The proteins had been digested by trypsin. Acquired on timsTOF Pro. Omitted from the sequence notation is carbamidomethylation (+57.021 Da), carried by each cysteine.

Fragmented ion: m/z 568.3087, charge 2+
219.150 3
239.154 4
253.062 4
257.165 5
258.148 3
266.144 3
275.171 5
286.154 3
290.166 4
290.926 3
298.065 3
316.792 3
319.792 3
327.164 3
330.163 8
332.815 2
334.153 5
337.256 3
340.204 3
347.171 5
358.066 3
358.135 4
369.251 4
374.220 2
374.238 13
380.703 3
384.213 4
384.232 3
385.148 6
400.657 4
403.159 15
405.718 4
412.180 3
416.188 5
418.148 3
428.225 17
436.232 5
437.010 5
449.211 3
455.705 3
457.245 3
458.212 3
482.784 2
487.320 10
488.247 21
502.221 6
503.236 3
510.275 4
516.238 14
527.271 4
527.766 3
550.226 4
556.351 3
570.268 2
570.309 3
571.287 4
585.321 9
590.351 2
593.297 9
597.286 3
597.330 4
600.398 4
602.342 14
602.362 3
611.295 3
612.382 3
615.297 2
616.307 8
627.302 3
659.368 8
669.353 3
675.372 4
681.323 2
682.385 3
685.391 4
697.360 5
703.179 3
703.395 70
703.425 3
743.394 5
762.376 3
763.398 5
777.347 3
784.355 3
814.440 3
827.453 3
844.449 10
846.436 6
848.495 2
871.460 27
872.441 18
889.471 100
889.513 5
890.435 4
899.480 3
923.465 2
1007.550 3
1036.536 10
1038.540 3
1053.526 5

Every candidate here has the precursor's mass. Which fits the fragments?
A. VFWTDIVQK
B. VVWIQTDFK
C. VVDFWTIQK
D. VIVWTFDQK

The answer is A, VFWTDIVQK. b and y ions with a match: 8 for A, 1 for B, 3 for C and 3 for D.

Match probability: 99%
Matched peaks:
a2 219.15
y2 275.17
int. TDI 330.16
int. FW 334.15
y3 374.24
int. WTD-H2O 385.15
int. WTD 403.16
y7-H2O^2 436.23
y4 487.32
int. WTDI 516.24
int. FWTD 550.23
y5-NH3 585.32
y5 602.34
y6-H2O 685.39
y6 703.40
b6 762.38
y7-H2O 871.46
y7-NH3 872.44
y7 889.47
y8 1036.54